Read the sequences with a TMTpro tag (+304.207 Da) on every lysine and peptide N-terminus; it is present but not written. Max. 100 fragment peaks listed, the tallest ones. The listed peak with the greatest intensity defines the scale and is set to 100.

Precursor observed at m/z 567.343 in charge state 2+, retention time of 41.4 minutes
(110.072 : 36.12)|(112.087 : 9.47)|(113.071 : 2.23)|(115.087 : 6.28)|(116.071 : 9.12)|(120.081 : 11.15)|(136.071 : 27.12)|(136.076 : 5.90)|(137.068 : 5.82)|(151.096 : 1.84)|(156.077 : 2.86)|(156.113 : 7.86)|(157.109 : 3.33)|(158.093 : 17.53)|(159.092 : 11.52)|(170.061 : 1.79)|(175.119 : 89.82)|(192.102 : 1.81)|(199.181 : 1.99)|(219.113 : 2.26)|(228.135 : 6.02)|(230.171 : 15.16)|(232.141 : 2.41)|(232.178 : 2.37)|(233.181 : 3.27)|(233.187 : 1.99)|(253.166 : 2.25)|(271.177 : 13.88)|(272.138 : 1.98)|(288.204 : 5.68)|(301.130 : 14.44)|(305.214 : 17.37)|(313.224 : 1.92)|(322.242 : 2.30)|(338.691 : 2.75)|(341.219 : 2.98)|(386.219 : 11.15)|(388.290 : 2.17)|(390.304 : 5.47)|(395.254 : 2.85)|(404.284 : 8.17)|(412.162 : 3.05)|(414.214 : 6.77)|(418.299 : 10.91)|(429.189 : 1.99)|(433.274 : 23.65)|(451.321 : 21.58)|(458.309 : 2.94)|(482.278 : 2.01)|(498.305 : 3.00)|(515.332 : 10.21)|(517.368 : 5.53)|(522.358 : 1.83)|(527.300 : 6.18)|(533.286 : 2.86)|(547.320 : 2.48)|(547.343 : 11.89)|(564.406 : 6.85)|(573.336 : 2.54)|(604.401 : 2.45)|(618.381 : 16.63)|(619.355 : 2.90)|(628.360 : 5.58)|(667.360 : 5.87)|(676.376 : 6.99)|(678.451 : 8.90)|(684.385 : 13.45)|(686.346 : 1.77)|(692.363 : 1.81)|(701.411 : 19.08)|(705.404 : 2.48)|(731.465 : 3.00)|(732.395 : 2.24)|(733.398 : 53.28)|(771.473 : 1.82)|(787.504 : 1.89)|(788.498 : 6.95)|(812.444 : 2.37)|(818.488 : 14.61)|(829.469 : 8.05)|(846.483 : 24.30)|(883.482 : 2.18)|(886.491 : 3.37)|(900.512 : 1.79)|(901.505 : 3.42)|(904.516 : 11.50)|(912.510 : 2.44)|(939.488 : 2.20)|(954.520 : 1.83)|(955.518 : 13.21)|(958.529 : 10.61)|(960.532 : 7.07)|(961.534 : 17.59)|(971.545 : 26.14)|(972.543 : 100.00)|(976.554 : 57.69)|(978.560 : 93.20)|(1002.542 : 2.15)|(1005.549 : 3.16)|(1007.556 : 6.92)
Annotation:
y1 175.119
b4 733.398
b5 846.483
b1 433.274
y6 701.411
y1-NH3 158.093
intact tag 305.214
a5 818.488
WGG internal 301.130
y2-NH3 271.177
y6-NH3 684.385
immonium W 159.092
y5 515.332
immonium R-NH3 112.087
b3 676.376
WGGL internal 414.214
GGL internal 228.135
y2 288.204
y1-H2O 157.109
y5-NH3 498.305
GGLL internal 341.219
y4 458.309
b2 619.355
a4 705.404
Rank 1: QWGGLLR
Certainty: firm
Modified residues: only the fixed ones
Monoisotopic mass: 1132.6678 Da
Bond coverage: 6 of 6
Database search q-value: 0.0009
Neutral mass: 1132.671 Da

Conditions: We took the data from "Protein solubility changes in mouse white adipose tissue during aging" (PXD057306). The sample analysed here came from Mus musculus. Conditions of this sample: run type: fraction series; material: white adipose tissue; fraction: basic pH reverse phase fraction 40. The protein sample was treated with trypsin for digestion. Setup: Q Exactive HF, HCD.